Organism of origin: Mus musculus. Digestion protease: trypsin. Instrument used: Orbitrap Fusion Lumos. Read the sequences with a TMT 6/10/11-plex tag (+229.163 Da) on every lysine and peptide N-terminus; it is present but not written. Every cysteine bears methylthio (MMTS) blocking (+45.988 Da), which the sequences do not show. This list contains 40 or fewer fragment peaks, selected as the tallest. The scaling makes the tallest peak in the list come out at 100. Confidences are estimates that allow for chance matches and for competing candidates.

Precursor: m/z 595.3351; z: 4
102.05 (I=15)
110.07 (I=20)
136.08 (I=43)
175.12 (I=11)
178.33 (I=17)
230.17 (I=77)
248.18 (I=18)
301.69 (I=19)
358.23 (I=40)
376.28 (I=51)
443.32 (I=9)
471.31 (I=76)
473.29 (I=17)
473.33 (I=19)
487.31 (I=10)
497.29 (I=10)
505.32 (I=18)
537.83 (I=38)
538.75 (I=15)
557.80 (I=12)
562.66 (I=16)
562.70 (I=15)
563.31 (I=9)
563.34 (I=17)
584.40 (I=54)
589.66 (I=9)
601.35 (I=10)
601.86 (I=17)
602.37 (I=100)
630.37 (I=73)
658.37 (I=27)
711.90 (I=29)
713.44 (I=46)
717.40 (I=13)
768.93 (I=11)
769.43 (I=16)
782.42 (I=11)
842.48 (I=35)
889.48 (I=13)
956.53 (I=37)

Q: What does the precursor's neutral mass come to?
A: 2377.311 Da, found by subtracting 1.00728 from the m/z and multiplying the difference by 4.

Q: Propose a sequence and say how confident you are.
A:
#1 QILEENYGQKDPEK	0.99

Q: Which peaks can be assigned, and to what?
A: 376.28 y1 +K, 505.32 y2 +E, 602.37 y3 +P, 301.69 y3^2+, 717.40 y4 +D, 537.83 y5^2+ +K, 601.86 y6^2+ +Q, 630.37 y7^2+ +G, 711.90 y8^2+ +Y, 768.93 y9^2+ +N, 358.23 b1 +Q, 471.31 b2 +I, 584.40 b3 +L, 713.44 b4 +E, 842.48 b5 +E, 956.53 b6 +N, 487.31 y2-18, 443.32 a2, 473.29 internal KD, 601.35 internal QKD, 658.37 internal GQKD, 102.05 immonium E, 136.08 immonium Y, 230.17 intact tag, 769.43 y9^2+ M+1

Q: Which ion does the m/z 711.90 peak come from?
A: m/z 711.90: y8^2+, the last 8 residues (YGQKDPEK), charge 2+.

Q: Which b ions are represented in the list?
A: b1, b2, b3, b4, b5 and b6.

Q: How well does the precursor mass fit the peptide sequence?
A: The calculated value is m/z 595.3347, and the resulting error is +0.6 ppm.

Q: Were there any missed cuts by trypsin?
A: Missed cleavages: 1; C-terminal to K10.